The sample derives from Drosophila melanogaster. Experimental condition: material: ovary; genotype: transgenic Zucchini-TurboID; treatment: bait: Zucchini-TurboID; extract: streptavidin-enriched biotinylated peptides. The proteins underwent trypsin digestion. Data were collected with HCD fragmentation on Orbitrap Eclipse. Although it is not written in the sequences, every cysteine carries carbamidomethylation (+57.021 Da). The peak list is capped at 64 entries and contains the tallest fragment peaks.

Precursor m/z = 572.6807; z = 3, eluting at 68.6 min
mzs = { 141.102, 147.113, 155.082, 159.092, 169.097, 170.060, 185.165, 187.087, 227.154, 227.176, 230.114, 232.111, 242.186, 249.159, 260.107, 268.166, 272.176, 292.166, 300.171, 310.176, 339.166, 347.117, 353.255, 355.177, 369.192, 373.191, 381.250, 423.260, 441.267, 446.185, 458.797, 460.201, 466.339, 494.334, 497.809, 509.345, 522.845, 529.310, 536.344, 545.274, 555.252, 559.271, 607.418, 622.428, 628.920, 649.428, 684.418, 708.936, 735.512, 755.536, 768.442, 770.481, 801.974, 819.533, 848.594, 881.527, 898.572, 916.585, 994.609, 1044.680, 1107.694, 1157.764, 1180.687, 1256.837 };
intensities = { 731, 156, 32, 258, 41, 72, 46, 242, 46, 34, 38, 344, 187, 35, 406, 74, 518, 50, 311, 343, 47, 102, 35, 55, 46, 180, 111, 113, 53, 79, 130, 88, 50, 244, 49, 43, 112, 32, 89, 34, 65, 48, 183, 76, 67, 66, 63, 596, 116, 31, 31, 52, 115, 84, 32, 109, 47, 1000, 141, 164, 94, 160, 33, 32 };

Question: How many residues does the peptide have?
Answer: 14 residues in total.

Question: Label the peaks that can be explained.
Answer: 147.113: y1+ | 155.082: int PG | 159.092: immonium W | 227.176: int LL | 232.111: int CV-CO | 242.186: int LK | 260.107: int CV | 268.166: int PGL | 272.176: a2+ | 292.166: y2-H2O+ | 300.171: b2+ | 310.176: y2+ | 347.117: int WC | 373.191: int CVL | 381.250: int PGLL | 423.260: y3+ | 446.185: int WCV | 458.797: y8++ | 460.201: b3+ | 494.334: int PGLLL | 522.845: y9++ | 536.344: y4+ | 559.271: b4+ | 607.418: int PGLLLI | 628.920: y11++ | 649.428: y5+ | 708.936: y12++ | 801.974: y13++ | 819.533: y7+ | 916.585: y8+ | 1044.680: y9+ | 1157.764: y10+ | 1180.687: b10+ | 1256.837: y11+

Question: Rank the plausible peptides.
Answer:
1) LWCVLKPGLLLIYK	99%

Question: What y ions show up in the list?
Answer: y1, y2, y3, y4, y5, y7, y8, y9, y10, y11, y12 and y13.